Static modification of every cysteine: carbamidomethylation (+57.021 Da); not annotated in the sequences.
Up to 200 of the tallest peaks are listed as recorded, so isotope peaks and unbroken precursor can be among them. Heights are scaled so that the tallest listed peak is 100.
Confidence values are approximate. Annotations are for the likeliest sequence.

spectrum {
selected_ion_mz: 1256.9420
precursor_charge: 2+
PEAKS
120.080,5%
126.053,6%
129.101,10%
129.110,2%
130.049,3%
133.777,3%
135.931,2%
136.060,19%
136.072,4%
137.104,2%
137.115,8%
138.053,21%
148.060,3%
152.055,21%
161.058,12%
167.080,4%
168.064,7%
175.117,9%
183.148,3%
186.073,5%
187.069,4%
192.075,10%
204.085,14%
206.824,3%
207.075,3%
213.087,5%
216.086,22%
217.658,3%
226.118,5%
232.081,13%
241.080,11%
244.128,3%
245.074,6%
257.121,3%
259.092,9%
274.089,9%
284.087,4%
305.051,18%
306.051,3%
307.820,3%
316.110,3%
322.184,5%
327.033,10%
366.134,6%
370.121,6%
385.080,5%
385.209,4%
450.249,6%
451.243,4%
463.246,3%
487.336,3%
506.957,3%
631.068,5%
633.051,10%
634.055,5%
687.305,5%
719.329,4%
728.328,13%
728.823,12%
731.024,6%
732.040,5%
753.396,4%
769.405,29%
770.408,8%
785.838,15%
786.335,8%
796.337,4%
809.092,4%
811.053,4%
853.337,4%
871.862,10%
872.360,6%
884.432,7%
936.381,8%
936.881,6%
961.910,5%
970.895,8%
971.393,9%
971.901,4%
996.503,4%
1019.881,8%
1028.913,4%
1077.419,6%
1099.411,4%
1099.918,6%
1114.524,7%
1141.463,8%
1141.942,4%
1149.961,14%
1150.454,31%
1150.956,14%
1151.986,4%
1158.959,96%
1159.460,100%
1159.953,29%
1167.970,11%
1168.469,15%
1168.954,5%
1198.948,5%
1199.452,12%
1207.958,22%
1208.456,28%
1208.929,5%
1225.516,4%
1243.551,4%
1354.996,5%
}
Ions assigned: 175.117: y1, 322.184: y2, 450.249: y3, 769.405: y5, 884.432: y6, 1114.524: y8, 1243.551: y9, 728.328: y11-H3PO4++, 785.838: y12-H3PO4++, 871.862: y14-H3PO4++, 936.381: y15-H3PO4++, 1019.881: y16-H3PO4++, 1207.958: p-H3PO4++, 120.080: imm(F), 129.110: imm(R), 728.823: y11-H3PO4++ M+1, 770.408: y5 M+1, 786.335: y12-H3PO4++ M+1, 872.360: y14-H3PO4++ M+1, 936.881: y15-H3PO4++ M+1, 1208.456: p-H3PO4++ M+1
Best candidate: FNDS(+79.97)EGDDT(+79.97)EETEDYRQFR 85% / FNDS(+79.97)EGDDTEET(+79.97)EDYRQFR 15%
Modified residues: phosphorylation on S4 and phosphorylation on T9
Calculated mass: 2511.8741 Da
Precursor error: -1.9 ppm
Species: Homo sapiens
Measured neutral mass: 2511.869 Da
Stretches of unproven order: F1-E10, T12-E13, Y15-R16

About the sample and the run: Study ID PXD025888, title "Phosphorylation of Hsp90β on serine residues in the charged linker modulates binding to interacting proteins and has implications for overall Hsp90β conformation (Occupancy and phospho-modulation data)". The sample analysed here came from Homo sapiens. These spectra were measured on Orbitrap Fusion.